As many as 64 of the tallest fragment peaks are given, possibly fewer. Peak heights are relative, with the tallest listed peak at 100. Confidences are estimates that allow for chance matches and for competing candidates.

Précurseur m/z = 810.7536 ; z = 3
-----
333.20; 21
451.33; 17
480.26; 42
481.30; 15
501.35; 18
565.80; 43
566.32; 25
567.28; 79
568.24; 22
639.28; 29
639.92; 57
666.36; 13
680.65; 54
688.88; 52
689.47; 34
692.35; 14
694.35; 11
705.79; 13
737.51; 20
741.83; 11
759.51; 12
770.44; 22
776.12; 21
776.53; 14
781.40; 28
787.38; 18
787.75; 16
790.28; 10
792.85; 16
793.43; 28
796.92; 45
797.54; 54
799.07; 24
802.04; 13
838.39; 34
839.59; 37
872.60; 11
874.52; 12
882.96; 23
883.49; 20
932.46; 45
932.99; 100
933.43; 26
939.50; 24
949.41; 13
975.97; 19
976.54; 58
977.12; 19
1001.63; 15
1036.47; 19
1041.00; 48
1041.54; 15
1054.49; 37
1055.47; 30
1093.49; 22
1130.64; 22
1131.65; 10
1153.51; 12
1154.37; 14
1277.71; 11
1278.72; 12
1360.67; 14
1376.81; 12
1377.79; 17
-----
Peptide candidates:
  [TMTpro]-IVGGQLEEFVDTGDVSFSAR - 0.99
Chemical formula: C101[13C]7H169N25[15N]2O36
Error: -0.4 ppm
Explained intensity: 43%
Cleavages seen: 13 of 19
Taxon: Streptomyces formicae
Order taken from the database: I1-Q5, S18-R20
Fragment annotation: 567.28: y5 | 688.88: b10(2+) | 796.92: b12(2+) | 932.46: b15(2+) | 565.80: b8(2+) | 480.26: y4 | 1054.49: y10 | 838.39: y8 | 1055.47: y10 isotope | 781.40: y7 | 939.50: y9 | 882.96: b14(2+) | 1130.64: b8 | 568.24: y5 isotope | 333.20: y3 | 737.51: b11-18(2+) | 975.97: b16(2+) | 1036.47: y10-18 | 481.30: y4 isotope | 1001.63: b7 | 666.36: y6 | 1376.81: b10 | 1153.51: y11 | 759.51: b5 | 1277.71: b9 | 872.60: b6 | 1131.65: b8 isotope

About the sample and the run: The analysed material came from Streptomyces formicae. Recorded for this sample: material: whole-cell biomass; medium: SFM agar; time: 5 days growth. Protease for the digest: trypsin. Spectra were acquired by CID fragmentation; the instrument was Orbitrap Eclipse. The fragment scans are low resolution (about ±0.5 m/z).